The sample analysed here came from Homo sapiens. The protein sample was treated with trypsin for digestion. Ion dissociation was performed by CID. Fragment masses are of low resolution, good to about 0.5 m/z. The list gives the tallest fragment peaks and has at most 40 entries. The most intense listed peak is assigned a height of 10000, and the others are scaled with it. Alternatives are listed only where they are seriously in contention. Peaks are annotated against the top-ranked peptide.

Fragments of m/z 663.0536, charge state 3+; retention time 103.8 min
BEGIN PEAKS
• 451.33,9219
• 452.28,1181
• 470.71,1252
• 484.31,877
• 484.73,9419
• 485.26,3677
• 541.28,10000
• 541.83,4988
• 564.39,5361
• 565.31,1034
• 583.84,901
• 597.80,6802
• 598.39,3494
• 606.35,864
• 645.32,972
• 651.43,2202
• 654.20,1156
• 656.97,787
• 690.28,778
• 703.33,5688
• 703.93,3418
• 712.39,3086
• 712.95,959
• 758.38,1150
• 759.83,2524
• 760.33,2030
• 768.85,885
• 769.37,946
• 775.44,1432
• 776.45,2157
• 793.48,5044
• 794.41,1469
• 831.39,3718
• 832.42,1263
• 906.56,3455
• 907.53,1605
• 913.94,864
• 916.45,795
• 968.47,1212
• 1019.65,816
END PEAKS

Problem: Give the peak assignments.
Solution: 451.33 (y1) | 564.39 (y2) | 793.48 (y4) | 906.56 (y5) | 1019.65 (y6) | 831.39 (b4) | 968.47 (b5) | 484.73 (b5^2+) | 541.28 (b6^2+) | 597.80 (b7^2+) | 712.39 (b9^2+) | 769.37 (b10^2+) | 776.45 (y4-NH3) | 703.33 (b9-H2O^2+) | 775.44 (y4-H2O or y10-H2O^2+) | 656.97 (precursor-H2O^3+) | 452.28 (y1 isotope) | 565.31 (y2 isotope) | 794.41 (y4 isotope) | 832.42 (b4 isotope) | 907.53 (y5 isotope)

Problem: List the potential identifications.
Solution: [+304.2071]-DTYFHLLQTLK[+304.2071]
Confidence in the match: confident